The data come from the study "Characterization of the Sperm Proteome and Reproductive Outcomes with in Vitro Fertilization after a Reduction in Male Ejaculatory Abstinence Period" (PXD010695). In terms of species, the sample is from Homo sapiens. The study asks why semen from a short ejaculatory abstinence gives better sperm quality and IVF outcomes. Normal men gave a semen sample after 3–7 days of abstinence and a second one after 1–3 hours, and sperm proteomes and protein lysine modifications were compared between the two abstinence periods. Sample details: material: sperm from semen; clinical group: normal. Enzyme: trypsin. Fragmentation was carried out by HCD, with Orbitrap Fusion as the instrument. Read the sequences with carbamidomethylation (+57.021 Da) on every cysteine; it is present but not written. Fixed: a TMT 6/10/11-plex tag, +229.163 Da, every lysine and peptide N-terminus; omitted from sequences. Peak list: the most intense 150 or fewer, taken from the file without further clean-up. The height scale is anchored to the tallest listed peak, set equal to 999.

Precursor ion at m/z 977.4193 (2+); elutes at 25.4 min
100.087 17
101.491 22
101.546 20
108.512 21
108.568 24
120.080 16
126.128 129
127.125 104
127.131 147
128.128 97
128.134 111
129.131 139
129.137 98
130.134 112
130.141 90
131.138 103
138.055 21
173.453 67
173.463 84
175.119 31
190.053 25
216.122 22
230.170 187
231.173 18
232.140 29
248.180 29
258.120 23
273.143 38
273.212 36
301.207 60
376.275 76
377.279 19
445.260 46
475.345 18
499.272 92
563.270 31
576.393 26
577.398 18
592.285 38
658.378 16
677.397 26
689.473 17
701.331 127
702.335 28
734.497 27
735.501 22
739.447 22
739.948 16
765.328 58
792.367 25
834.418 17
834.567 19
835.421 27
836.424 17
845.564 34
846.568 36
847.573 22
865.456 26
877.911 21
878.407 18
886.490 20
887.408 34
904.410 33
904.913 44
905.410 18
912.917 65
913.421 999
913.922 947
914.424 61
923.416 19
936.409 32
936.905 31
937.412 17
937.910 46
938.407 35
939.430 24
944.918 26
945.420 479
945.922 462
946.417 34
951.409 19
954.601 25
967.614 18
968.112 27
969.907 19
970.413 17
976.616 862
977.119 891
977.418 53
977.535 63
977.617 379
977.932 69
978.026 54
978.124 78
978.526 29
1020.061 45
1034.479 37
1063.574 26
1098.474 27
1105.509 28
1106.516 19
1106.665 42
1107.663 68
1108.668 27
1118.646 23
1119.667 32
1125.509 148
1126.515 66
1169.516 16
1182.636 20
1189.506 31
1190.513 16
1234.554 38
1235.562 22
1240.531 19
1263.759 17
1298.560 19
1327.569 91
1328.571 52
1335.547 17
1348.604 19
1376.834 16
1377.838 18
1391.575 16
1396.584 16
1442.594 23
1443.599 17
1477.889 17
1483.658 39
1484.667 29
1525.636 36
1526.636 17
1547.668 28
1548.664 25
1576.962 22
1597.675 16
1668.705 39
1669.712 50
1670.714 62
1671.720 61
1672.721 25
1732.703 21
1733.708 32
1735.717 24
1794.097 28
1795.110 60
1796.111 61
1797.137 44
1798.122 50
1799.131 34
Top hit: AM[+15.9949]DSDWFAENYM[+15.9949]GR [highly likely]
Modified residues: oxidation on M2 and oxidation on M12; Chemical formula: C81[13C]4H121N20[15N]O28S2; Monoisotopic mass: 1952.8236 Da; Explained intensity: 34%; Cleavages seen: 9 of 13; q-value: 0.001; Order not fixed by the main ion series: M2-D3, S4-D5, N10-M12
Fragment assignments: y1 175.119, y2 232.140, y9 1189.506, y11 1391.575, b1 301.207, b3 563.270, b5 765.328, b6 951.409, b7 1098.474, b8 1169.516, b9 1298.560, y5-CH4SO 592.285, y7-CH4SO 792.367, y8-CH4SO 939.430, y9-CH4SO 1125.509, y10-CH4SO 1240.531, y11-CH4SO 1327.569, y12-CH4SO 1442.594, b3-CH4SO 499.272, b5-CH4SO 701.331, b6-CH4SO 887.408, b7-CH4SO 1034.479, b8-CH4SO 1105.509, b9-CH4SO 1234.554, b10-CH4SO 1348.604, a1 273.212, a6 923.416, precursor-CH4SO^2 945.420, precursor^2 977.418, immonium F 120.080, intact tag 230.170, reporter 126.128, reporter 127.125, reporter 127.131, reporter 128.128, reporter 128.134, reporter 129.131, reporter 129.137, reporter 130.134, reporter 130.141, reporter 131.138, intact tag M+1 231.173, b5-CH4SO M+1 702.335, precursor-CH4SO^2 M+1 945.922, precursor-CH4SO^2 M+2 946.417, b8-CH4SO M+1 1106.516, y9-CH4SO M+1 1126.515, y9 M+1 1190.513, b9-CH4SO M+1 1235.562, y11-CH4SO M+1 1328.571, y12-CH4SO M+1 1443.599
Further peaks fit a co-eluting peptide: FKVGTDGVITVK (2+), giving y1 376.275, y2 475.345, y3 576.393, y4 689.473, b2 734.497, y6 845.564, b6 1106.665